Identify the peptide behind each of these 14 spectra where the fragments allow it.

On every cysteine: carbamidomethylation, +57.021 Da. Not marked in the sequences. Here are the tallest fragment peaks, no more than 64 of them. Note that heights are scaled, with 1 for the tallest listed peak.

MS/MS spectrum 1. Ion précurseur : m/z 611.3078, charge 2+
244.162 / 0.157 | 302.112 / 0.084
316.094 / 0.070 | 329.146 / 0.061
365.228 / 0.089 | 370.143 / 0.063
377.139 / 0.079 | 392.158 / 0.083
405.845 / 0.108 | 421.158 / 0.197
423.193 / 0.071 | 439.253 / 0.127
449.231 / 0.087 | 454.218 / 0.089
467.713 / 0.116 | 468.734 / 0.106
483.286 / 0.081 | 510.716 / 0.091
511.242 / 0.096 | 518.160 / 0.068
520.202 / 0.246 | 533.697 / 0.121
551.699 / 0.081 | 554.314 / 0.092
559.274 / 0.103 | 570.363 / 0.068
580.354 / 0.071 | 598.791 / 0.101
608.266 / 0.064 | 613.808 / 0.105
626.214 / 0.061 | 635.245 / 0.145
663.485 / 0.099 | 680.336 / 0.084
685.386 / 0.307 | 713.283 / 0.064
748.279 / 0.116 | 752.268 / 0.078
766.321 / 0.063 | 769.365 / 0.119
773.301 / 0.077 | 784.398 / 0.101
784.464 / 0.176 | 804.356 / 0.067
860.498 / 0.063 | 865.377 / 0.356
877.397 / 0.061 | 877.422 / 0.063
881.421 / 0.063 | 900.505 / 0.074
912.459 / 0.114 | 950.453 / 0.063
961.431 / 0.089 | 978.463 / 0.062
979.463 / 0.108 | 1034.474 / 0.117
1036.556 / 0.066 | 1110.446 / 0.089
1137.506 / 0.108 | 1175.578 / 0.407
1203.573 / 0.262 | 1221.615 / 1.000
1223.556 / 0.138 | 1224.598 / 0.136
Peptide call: GEGPD[Dehydrated]VDVNLPK (less likely) or GE[Dehydrated]GPDVDVNLPK (less likely)
The site of the modification is ambiguous.
Peak identities, assuming the first: 1221.62: prec; 865.38: b9; 685.39: y6; 784.46: y7; 244.16: y2; 961.43: b10-NH3; 570.36: y5; 978.46: b10

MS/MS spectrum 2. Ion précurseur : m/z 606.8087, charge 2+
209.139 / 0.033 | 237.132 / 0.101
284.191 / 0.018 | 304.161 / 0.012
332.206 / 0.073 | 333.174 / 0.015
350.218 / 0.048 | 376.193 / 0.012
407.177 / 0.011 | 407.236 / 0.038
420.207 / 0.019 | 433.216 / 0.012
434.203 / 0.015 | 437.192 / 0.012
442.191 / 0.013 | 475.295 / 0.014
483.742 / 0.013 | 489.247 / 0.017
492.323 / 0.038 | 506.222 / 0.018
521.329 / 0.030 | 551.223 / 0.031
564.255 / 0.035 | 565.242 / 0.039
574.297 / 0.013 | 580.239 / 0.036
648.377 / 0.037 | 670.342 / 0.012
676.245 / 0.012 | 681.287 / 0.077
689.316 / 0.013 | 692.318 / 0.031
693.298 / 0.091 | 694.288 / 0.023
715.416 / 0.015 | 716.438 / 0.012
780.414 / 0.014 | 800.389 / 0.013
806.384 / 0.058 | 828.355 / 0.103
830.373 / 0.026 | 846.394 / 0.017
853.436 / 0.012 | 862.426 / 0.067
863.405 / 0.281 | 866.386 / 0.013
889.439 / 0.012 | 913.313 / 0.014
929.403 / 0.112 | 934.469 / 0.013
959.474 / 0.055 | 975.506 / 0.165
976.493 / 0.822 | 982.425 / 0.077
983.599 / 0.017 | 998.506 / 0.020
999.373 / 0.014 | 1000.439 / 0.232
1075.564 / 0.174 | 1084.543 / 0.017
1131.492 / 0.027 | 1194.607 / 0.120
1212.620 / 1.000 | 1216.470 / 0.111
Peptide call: HVIGLQ[Deamidated]MGSNR (more likely than not)
Peak identities: 1212.62: prec; 976.49: y9; 863.41: y8; 1075.56: y10; 237.13: b2; 693.30: y6; 332.21: b3-H2O; 806.38: y7; 959.47: y9-NH3; 350.22: b3; 407.24: b4; 564.26: y5; 209.14: a2; 780.41: b7; 376.19: y3; 433.22: y4

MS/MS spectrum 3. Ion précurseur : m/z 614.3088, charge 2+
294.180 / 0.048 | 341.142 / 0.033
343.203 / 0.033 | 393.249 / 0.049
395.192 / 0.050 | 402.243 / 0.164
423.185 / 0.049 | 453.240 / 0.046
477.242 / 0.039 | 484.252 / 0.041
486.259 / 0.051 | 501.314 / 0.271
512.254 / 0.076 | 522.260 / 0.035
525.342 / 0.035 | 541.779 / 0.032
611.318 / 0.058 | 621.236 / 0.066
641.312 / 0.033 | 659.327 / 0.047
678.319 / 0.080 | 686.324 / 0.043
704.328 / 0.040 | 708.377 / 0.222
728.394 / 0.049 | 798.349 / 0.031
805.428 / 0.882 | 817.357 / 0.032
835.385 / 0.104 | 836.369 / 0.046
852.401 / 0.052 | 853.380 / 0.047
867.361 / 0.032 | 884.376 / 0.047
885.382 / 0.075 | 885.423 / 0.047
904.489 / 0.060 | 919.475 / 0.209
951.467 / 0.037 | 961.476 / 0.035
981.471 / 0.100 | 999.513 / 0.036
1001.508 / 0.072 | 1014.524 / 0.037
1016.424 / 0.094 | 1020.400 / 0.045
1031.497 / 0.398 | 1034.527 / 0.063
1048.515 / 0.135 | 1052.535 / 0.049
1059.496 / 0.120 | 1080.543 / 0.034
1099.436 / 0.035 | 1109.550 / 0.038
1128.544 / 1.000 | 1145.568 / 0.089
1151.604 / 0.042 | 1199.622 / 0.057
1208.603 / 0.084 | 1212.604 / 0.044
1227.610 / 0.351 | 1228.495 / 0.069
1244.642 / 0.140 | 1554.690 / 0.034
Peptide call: no peptide assigned

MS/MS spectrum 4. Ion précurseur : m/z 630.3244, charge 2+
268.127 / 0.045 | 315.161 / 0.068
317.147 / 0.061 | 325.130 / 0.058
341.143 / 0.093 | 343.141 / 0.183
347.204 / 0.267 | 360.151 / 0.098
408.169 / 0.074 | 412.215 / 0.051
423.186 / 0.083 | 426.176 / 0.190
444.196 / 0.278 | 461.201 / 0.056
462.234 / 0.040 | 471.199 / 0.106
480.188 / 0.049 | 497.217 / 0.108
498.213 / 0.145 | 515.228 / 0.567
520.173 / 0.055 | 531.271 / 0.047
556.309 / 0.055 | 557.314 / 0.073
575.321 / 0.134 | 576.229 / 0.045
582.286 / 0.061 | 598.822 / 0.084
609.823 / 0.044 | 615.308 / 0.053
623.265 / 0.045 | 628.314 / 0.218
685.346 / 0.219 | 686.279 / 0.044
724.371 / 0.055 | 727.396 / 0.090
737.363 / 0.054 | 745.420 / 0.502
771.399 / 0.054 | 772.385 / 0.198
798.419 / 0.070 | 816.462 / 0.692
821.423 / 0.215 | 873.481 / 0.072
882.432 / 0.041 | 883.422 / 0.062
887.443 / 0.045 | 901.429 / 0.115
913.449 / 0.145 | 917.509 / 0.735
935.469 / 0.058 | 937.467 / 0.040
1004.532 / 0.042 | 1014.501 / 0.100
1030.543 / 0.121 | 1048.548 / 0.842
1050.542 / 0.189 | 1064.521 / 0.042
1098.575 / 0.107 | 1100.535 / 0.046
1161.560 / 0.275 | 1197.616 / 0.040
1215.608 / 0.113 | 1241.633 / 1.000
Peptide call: QT[Dehydrated]MTALGIDTAR (highly likely)
Backbone bonds with an ion: 9 of 11 | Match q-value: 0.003
Peak identities: 1048.55: y10; 917.51: y9; 816.46: y8; 515.23: b5; 745.42: y7; 444.20: b4; 347.20: y3; 685.35: b7; 628.31: b6; 426.18: b4-H2O; 343.14: b3; 913.45: b9; 575.32: y5; 1030.54: y10-H2O; 497.22: b5-H2O; 1014.50: b10; 557.31: y5-H2O; 798.42: b8; 325.13: b3-H2O; 615.31: y6-NH3; 462.23: y4

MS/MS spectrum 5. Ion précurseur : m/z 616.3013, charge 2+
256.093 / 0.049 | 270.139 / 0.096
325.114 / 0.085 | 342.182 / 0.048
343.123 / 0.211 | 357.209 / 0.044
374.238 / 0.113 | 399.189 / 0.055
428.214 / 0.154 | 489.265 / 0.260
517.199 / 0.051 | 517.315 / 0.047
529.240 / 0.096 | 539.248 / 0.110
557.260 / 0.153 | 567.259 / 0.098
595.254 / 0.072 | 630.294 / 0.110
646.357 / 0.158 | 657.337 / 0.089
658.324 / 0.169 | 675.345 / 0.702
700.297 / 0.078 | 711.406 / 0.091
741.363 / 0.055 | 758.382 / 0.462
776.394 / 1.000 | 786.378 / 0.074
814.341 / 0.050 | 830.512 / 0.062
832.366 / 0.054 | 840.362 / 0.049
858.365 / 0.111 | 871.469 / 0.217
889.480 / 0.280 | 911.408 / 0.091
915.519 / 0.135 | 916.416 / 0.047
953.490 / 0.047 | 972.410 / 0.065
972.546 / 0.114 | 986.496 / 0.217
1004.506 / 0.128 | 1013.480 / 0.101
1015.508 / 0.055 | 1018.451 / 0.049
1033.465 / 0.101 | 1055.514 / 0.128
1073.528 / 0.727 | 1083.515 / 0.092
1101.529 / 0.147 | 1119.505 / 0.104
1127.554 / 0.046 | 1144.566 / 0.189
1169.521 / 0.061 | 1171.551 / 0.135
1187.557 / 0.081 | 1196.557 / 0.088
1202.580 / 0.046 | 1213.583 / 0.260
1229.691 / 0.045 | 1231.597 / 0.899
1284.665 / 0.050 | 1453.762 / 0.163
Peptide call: SAS[Dehydrated]DLTWDNLK (about even) or SASD[Dehydrated]LTWDNLK (less likely)
The site of the modification is ambiguous.
Peak identities, assuming the first: 776.39: y6; 1231.60: prec; 1073.53: y9; 675.35: y5; 758.38: y6-H2O; 889.48: y7; 489.27: y4; 871.47: y7-H2O; 986.50: y8-H2O; 343.12: b4; 1144.57: y10; 658.32: y5-NH3; 557.26: b6; 1055.51: y9-H2O; 1004.51: y8; 374.24: y3; 858.37: b8; 539.25: b6-H2O; 529.24: int. WDNL; 657.34: y5-H2O; 325.11: b4-H2O; 972.41: b9; 399.19: int. S[Dehydrated]DLT; 840.36: b8-H2O; 256.09: int. AS[Dehydrated]D; 357.21: y3-NH3

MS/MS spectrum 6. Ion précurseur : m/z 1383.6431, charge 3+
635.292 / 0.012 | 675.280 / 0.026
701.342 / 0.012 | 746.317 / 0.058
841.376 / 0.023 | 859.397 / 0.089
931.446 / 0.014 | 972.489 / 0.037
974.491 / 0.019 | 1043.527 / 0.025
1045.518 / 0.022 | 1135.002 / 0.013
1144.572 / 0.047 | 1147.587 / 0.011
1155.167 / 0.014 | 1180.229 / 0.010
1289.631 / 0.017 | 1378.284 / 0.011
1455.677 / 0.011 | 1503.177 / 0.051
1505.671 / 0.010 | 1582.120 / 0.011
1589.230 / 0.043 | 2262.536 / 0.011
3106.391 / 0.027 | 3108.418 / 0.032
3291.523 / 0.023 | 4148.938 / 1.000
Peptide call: ACLQN[Deamidated]SAIIATPEQLQAAYEDGFHQCDAGWLADQTVR (about even) or ACLQ[Deamidated]NSAIIATPEQLQAAYEDGFHQCDAGWLADQTVR (less likely)
The site of the modification is ambiguous.
Peak identities, assuming the first: 4148.94: prec; 859.40: b8; 746.32: b7; 1503.18: y26 2+; 1144.57: b11; 1589.23: y28 2+; 972.49: b9; 3106.39: y27; 675.28: b6; 1043.53: b10

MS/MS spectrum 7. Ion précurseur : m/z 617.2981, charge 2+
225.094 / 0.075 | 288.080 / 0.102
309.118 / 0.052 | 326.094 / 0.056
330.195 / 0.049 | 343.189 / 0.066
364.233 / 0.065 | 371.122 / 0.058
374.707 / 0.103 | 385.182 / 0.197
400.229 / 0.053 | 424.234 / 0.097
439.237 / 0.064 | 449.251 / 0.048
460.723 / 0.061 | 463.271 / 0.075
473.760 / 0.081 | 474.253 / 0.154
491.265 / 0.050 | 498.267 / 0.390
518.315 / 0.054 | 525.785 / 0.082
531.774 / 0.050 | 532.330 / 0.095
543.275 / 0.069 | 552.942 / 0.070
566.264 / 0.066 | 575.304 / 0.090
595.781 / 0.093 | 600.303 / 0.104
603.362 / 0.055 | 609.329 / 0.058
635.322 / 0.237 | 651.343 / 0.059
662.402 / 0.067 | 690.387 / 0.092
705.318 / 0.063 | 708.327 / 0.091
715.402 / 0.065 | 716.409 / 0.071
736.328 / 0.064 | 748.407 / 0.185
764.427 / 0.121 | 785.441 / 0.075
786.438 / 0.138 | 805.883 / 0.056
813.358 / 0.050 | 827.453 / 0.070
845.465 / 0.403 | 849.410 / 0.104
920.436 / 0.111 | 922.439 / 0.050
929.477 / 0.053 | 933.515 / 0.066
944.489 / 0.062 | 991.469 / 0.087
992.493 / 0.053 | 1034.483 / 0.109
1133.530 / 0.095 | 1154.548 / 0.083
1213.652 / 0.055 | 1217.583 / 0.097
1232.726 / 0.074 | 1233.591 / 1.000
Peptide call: GDDTPLHLAASH (almost certain)
Backbone bonds with an ion: 8 of 11 | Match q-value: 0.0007
Peak identities: 845.47: y8; 498.27: y5; 635.32: y6; 385.18: y4; 748.41: y7; 920.44: b9; 849.41: b8; 374.71: y7 2+; 288.08: b3; 708.33: a7; 991.47: b10; 473.76: y9 2+; 827.45: y8-H2O; 364.23: int. LHL; 736.33: b7; 460.72: b9 2+; 371.12: b4-H2O; 603.36: int. PLHLAA; 449.25: int. TPLH

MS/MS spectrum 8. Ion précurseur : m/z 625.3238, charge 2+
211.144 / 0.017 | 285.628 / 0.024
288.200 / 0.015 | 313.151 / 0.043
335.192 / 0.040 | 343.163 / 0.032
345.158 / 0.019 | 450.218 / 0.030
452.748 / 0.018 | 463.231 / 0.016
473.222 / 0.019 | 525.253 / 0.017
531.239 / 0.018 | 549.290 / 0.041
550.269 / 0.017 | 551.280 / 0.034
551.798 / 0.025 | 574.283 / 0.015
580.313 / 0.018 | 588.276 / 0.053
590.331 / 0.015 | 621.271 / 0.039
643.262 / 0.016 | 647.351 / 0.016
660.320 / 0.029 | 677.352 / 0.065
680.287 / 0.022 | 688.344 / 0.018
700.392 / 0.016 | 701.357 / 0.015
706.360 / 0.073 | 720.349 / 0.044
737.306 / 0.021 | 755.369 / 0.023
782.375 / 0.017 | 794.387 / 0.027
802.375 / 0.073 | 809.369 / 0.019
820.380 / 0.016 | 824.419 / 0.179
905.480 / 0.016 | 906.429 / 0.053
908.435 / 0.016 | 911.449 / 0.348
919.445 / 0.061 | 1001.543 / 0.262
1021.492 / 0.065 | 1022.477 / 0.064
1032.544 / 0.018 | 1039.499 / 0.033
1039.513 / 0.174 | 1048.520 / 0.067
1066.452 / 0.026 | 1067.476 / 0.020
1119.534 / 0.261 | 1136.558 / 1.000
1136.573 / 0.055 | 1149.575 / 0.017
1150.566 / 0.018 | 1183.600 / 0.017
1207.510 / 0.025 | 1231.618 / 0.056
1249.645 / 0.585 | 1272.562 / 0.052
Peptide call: LPQSFQVDTSK (almost certain)
Backbone bonds with an ion: 8 of 10 | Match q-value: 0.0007
Peak identities: 1136.56: y10; 1249.65: prec; 911.45: y8; 1119.53: y10-NH3; 824.42: y7; 1021.49: y9-H2O; 677.35: y6; 1022.48: y9-NH3; 588.28: int. PQSFQ; 313.15: int. PQS; 549.29: y5; 335.19: y3; 1039.50: y9; 343.16: int. QVD; 450.22: y4; 660.32: y6-NH3; 211.14: b2; 701.36: b6

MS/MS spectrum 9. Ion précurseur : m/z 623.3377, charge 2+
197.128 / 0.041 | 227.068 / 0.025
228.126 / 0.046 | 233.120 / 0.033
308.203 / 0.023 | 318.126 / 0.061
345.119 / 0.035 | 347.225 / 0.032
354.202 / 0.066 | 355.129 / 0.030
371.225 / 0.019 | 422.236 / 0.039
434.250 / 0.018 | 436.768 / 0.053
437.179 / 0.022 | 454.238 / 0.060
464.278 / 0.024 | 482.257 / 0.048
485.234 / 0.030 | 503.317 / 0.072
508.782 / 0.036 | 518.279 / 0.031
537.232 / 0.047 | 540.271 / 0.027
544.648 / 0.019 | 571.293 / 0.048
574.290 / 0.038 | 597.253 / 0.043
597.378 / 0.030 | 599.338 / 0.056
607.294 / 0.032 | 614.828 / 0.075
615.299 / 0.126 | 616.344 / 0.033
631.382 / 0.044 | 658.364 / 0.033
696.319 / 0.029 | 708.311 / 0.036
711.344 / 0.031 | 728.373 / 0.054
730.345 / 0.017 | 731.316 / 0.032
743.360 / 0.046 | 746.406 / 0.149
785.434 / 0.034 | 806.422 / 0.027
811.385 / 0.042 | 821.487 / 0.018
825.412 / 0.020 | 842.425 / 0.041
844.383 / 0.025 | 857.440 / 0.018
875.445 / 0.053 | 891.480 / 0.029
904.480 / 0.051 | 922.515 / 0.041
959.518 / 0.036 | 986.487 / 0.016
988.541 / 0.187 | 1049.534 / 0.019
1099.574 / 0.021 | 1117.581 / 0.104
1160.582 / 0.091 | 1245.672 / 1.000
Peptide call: KELEN[Deamidated]QVGSLK (almost certain)
Backbone bonds with an ion: 10 of 10 | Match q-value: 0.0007
Peak identities: 1245.67: prec; 988.54: y9; 746.41: y7; 615.30: b5; 1117.58: y10; 614.83: prec-NH3 2+; 503.32: y5; 354.20: b3-NH3; 875.45: y8; 482.26: b4-H2O; 743.36: b6; 631.38: y6; 842.43: b7; 347.23: y3; 485.23: b9-NH3 2+; 1099.57: b10; 825.41: b7-NH3; 371.23: b3; 857.44: y8-H2O; 986.49: b9

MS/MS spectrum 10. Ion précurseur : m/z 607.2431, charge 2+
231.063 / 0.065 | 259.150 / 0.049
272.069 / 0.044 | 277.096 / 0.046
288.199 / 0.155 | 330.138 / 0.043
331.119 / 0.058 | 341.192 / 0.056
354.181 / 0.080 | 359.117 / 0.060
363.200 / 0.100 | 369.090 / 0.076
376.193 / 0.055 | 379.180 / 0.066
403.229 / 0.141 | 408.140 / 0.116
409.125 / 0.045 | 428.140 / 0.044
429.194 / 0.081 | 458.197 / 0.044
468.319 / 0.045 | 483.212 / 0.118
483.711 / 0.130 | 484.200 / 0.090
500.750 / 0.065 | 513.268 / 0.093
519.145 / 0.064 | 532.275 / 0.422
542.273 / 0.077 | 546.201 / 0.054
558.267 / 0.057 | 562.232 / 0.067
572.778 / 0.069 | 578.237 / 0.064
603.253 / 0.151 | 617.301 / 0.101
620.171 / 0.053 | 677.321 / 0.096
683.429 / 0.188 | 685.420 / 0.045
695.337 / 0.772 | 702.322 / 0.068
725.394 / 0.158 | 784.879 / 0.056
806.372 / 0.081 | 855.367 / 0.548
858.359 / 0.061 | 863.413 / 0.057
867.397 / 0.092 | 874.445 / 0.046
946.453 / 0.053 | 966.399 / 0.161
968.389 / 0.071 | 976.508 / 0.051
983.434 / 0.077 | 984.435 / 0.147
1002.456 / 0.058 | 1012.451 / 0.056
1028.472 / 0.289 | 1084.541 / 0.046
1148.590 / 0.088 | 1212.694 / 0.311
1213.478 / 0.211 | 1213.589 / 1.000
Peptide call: N[Deamidated]DQCYEDIR (almost certain)
Backbone bonds with an ion: 6 of 8 | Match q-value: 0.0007
Peak identities: 695.34: y5; 855.37: y6; 532.28: y4; 1213.48: prec; 966.40: y7-NH3; 288.20: y2; 403.23: y3; 483.71: y7-NH3 2+; 483.21: y7-H2O 2+; 408.14: int. YED; 677.32: y5-H2O; 983.43: y7; 231.06: b2; 519.15: b4; 359.12: b3; 331.12: a3

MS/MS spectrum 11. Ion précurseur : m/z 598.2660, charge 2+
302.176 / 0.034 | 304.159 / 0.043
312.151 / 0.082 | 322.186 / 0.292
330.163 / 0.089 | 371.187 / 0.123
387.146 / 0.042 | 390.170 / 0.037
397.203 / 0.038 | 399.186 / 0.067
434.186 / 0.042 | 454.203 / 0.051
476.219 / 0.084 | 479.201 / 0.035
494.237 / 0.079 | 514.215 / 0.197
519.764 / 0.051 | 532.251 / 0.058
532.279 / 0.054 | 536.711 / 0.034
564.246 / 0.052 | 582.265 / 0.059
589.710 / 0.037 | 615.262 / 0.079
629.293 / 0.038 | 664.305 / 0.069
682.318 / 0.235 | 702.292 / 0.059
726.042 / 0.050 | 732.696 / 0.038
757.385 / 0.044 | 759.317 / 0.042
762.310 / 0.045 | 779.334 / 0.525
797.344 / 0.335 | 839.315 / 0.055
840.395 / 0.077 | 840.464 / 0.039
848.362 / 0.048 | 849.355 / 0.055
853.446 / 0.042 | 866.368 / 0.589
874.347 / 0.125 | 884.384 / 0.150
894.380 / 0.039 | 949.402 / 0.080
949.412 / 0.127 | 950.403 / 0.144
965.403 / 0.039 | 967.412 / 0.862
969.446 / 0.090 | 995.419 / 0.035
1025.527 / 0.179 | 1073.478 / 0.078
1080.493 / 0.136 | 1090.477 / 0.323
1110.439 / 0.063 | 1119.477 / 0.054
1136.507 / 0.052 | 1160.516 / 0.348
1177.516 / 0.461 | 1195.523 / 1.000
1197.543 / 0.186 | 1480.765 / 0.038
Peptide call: DITSD[Dehydrated]TSGDFR (more likely than not)
Peak identities: 1195.52: prec; 967.41: y9; 866.37: y8; 779.33: y7; 322.19: y2; 682.32: y6; 514.22: b5; 1080.49: y10; 874.35: b9; 330.16: b3; 476.22: y4-H2O; 312.15: b3-H2O; 949.40: y9-H2O; 615.26: b6; 494.24: y4; 664.31: y6-H2O; 399.19: b4-H2O; 702.29: b7; 564.25: y5-NH3; 848.36: y8-H2O; 762.31: y7-NH3; 759.32: b8; 390.17: y7 2+; 302.18: a3

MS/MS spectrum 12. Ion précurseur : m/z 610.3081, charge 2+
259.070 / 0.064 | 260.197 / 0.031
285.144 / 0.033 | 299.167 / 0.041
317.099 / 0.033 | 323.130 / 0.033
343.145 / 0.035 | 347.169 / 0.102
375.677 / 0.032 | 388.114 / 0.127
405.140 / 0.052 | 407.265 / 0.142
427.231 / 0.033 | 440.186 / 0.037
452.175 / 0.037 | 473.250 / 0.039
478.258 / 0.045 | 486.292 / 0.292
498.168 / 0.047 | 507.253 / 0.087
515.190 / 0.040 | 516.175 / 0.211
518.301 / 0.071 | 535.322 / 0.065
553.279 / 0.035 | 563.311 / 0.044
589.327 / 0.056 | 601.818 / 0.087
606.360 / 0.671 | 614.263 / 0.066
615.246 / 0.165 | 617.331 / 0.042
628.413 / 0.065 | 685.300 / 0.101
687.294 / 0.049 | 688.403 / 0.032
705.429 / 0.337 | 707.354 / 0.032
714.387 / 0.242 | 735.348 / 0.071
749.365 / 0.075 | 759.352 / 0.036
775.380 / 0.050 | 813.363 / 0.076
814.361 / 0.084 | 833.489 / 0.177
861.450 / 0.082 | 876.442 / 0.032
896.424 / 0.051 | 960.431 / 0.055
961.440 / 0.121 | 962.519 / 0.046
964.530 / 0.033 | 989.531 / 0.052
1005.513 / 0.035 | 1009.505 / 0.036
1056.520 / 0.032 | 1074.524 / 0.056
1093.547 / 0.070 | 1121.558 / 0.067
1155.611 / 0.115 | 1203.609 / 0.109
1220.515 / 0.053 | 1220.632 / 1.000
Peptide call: QM[Oxidation]E[Dehydrated]QVAQFLK (highly likely)
Backbone bonds with an ion: 6 of 9 | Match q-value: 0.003
Peak identities: 606.36: y5; 705.43: y6; 833.49: y7; 407.27: y3; 347.17: int. AQF; 685.30: b6; 813.36: b7; 518.30: y4-NH3; 614.26: b5; 535.32: y4; 259.07: b2-NH3; 1074.52: y9-NH3; 589.33: y5-NH3; 960.43: b8; 896.42: b8-CH4SO; 498.17: b4-NH3; 515.19: b4; 1009.51: b9-CH4SO; 427.23: int. QVAQ; 688.40: y6-NH3; 260.20: y2

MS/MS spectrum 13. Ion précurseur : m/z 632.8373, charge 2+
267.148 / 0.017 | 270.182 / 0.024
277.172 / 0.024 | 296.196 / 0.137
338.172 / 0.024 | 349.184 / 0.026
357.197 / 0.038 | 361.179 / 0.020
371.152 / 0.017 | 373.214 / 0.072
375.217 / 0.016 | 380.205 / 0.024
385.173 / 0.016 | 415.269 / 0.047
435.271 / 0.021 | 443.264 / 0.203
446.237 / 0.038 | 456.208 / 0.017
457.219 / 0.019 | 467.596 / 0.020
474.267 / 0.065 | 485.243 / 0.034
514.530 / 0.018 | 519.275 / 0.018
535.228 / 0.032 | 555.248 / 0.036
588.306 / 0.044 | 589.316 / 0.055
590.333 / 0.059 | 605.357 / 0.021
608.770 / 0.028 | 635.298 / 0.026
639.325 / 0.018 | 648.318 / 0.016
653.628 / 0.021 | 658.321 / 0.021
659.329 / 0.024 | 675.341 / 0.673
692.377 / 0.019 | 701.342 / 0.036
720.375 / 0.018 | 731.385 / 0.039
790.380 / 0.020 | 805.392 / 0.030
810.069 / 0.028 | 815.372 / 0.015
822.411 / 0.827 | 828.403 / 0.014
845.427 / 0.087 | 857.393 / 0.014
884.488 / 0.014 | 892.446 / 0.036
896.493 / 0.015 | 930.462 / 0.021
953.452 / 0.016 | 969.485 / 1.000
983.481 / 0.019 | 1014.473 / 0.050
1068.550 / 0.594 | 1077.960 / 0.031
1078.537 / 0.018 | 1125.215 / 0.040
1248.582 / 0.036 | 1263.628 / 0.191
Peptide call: [Delta:H(2)C(2)]-VAVFFSNTPTR (highly likely)
Backbone bonds with an ion: 7 of 10 | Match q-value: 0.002
Peak identities: 969.49: y8; 822.41: y7; 675.34: y6; 1068.55: y9; 443.26: b4; 296.20: b3; 373.21: y3; 474.27: y4; 590.33: b5; 415.27: a4; 588.31: y5; 892.45: b8; 485.24: y8 2+; 805.39: y7-NH3; 338.17: y6 2+; 658.32: y6-NH3

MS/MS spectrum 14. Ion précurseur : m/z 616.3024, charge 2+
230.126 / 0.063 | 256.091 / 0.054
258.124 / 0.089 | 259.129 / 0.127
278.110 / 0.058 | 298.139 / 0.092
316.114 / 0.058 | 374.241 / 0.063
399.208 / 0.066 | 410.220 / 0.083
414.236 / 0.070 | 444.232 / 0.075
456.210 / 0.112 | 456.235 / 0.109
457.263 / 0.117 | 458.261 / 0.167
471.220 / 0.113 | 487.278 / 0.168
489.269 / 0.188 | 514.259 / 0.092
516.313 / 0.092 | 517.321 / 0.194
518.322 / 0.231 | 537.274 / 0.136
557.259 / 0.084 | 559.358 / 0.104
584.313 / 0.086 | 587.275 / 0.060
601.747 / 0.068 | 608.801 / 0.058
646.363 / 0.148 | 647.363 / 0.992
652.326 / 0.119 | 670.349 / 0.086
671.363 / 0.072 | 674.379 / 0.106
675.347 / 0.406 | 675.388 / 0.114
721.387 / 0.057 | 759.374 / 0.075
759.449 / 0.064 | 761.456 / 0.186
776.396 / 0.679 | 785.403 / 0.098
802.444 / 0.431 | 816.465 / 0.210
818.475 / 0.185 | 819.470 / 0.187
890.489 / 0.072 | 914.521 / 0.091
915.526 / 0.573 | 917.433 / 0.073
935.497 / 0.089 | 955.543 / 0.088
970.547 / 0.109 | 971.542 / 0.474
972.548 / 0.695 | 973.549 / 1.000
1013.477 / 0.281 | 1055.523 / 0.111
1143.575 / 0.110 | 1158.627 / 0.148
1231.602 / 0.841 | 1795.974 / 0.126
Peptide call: SASD[Dehydrated]LTWDNLK (less likely) or SAS[Dehydrated]DLTWDNLK (less likely)
The site of the modification is ambiguous.
Peak identities, assuming the first: 1231.60: prec; 776.40: y6; 675.35: y5; 489.27: y4; 537.27: y9 2+; 456.21: b5; 1055.52: y9-H2O; 557.26: b6; 759.37: y6-NH3; 374.24: y3

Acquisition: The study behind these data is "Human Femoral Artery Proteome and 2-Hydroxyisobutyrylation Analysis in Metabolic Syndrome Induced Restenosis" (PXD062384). The sample is from Homo sapiens. Enzyme: trypsin. Instrument of acquisition: timsTOF Pro. The software merged each recognised isotope cluster into one peak at charge 1.